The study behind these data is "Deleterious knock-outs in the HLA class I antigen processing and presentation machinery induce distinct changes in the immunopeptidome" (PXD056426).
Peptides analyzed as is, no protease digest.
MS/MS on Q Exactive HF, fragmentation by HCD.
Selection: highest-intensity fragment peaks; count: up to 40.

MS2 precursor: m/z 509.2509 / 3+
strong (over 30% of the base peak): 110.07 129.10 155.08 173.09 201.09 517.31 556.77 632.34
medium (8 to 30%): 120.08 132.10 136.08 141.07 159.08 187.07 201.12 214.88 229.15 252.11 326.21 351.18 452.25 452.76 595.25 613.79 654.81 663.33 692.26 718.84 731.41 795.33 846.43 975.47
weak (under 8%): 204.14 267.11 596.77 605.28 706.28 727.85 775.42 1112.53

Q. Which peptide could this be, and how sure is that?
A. AEVNHEDVDGRTAL (0.99)

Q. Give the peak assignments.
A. Imm-H = 110.07, y1 = 132.10, a2 = 173.09, b2 = 201.09, int(NH) = 252.11, int(HE) = 267.11, int(VNH) = 351.18, y5 = 517.31, y10^2+ = 556.77, y11-NH3^2+ = 605.28, y11^2+ = 613.79, y6 = 632.34, y12-NH3^2+ = 654.81, y12^2+ = 663.33, y13-H2O^2+ = 718.84, y13^2+ = 727.85, y7 = 731.41, b7 = 795.33, y8 = 846.43, y9 = 975.47, y10 = 1112.53

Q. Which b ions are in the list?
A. b2 and b7.

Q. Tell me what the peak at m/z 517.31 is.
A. m/z 517.31 is identified as y5, representing the last 5 residues (GRTAL), charge 1+.

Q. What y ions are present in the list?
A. y1, y5, y6, y7, y8, y9, y10, y11, y12 and y13.